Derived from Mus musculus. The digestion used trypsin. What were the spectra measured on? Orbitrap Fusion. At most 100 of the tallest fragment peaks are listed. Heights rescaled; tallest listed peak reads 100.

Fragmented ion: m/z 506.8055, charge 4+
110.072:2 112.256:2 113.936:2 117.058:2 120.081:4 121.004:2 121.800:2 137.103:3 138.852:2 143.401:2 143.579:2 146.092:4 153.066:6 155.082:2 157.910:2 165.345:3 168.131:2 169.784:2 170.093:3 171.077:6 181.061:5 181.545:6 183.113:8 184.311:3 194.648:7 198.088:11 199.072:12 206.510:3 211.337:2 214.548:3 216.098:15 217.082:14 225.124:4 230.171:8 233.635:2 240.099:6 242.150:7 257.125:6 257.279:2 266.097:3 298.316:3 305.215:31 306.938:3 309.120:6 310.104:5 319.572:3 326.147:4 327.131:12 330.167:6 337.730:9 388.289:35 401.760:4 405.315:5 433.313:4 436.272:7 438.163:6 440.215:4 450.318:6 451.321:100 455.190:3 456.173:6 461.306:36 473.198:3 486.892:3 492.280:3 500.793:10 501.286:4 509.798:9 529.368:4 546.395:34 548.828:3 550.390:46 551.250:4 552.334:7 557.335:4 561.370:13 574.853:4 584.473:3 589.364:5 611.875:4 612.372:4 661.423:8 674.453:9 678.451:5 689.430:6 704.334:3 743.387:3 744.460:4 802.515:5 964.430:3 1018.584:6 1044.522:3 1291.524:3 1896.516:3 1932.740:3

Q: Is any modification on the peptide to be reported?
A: Yes, it is modified: a TMTpro tag on K2 and a TMTpro tag on K12.

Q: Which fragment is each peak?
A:
451.321 → y_1
550.390 → y_2
678.451 → y_3
546.395 → b_2
674.453 → b_3
337.730 → b_3++
802.515 → b_4
401.760 → b_4++
1018.584 → b_6
509.798 → b_6++
433.313 → y_1-H2O
661.423 → y_3-NH3
529.368 → b_2-NH3
436.272 → b_5-H2O++
500.793 → b_6-H2O++
501.286 → b_6-NH3++
557.335 → b_7-H2O++
330.167 → SEL internal
473.198 → QQSE internal
689.430 → K[TMTpro]QQ internal
305.215 → cleaved tag

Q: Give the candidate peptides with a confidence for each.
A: LK[TMTpro]QQSELQSQVK[TMTpro] (very strong)

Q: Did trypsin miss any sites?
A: 1, located after K2.